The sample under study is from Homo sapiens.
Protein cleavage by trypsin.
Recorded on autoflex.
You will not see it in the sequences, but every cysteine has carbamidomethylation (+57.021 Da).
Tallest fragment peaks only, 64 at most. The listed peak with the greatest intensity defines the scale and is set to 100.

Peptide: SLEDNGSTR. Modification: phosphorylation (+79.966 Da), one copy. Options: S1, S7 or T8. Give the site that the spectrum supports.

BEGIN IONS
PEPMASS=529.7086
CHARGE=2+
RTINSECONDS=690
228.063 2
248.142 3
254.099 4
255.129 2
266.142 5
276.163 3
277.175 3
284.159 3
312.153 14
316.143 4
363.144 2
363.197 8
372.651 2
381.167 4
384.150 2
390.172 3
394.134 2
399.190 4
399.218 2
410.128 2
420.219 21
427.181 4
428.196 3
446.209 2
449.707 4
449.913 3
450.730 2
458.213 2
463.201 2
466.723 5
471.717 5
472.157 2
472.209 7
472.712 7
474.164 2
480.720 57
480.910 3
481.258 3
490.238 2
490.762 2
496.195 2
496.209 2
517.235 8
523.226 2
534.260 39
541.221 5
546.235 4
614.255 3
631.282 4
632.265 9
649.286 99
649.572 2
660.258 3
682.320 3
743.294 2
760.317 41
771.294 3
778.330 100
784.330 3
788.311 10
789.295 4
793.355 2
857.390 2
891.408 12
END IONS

The modified site is S1, giving S[+79.9663]LEDNGSTR. Checked against y5 at 534.260, y6 at 649.286 and y7 at 778.330: S1 fits, no fit for S7. Take y5 at 534.260, y6 at 649.286 and y7 at 778.330: this evidence fits S1 and not T8.

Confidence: very strong
Marked peaks: 778.330 is y7; 649.286 is y6; 480.720 is precursor-98^2; 760.317 is y7-18; 534.260 is y5; 420.219 is y4; 312.153 is b3-98; 891.408 is y8; 632.265 is y6-17; 363.197 is y3; 517.235 is y5-17; 541.221 is b5-98; 631.282 is y6-18; 427.181 is b4-98; 316.143 is y6-18^2; 276.163 is y2; 410.128 is b3; 446.209 is y8^2